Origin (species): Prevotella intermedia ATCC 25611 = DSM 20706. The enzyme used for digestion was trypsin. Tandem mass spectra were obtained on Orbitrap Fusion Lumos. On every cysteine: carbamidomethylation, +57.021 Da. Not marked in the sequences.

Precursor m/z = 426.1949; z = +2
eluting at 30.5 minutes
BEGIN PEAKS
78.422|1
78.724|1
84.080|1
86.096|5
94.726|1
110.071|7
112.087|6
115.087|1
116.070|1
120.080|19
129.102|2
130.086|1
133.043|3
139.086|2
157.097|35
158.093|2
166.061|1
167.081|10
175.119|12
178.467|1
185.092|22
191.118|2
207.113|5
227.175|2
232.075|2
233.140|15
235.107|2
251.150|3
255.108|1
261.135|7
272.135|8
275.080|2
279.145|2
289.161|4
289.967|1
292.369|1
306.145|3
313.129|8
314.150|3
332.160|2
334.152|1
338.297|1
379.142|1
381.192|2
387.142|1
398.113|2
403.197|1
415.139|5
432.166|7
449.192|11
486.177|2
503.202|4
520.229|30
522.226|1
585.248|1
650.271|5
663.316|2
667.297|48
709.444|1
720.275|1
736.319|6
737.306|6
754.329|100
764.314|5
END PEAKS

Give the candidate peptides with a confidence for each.
#1 PSFACNR (prob. 99%)

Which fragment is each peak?
imm. R-NH3: 112.087
imm. F: 120.080
imm. C(cam): 133.043
a2: 157.097
y1-NH3: 158.093
b2-H2O: 167.081
y1: 175.119
b2: 185.092
SF-CO internal: 207.113
AC internal: 232.075
SF internal: 235.107
y2-NH3: 272.135
CN internal: 275.080
y2: 289.161
SFA internal: 306.145
b3-H2O: 314.150
b3: 332.160
y5 2+: 334.152
FAC internal: 379.142
b4: 403.197
y3-NH3: 432.166
y3: 449.192
y4-NH3: 503.202
y4: 520.229
y5-NH3: 650.271
y5: 667.297
y6-H2O: 736.319
y6-NH3: 737.306
y6: 754.329

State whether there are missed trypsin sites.
No, none.

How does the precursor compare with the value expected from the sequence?
Calculation gives m/z 426.1951, hence an error of -0.4 ppm.